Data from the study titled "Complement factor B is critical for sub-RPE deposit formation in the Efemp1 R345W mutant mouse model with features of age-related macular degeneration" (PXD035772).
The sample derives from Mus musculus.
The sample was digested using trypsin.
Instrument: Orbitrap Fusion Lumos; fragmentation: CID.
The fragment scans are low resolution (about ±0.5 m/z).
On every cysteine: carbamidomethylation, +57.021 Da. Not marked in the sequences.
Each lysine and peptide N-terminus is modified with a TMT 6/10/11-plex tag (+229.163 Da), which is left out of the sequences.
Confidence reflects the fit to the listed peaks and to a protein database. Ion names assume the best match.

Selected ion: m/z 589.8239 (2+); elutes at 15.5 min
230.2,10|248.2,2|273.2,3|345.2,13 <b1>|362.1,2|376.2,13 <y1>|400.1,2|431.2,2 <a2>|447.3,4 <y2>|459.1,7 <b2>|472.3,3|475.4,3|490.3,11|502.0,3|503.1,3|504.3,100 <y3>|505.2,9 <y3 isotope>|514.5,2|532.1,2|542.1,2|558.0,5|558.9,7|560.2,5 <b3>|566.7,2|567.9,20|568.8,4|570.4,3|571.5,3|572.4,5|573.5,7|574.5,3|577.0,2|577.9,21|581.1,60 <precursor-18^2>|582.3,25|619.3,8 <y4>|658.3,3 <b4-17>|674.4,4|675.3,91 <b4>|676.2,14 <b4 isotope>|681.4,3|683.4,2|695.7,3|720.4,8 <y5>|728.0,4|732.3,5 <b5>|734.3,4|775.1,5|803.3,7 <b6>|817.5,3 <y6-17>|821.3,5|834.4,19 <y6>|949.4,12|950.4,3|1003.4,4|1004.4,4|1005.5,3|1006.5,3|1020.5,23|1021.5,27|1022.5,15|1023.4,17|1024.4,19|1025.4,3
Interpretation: DNTDGAK
Estimated confidence: secure, 99%
Error: -1.0 ppm; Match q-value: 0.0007; Source protein: Laminin subunit gamma-1 (Lamc1, P02468); Organism: Mus musculus; Observed mass: 1177.633 Da; Order taken from the database: none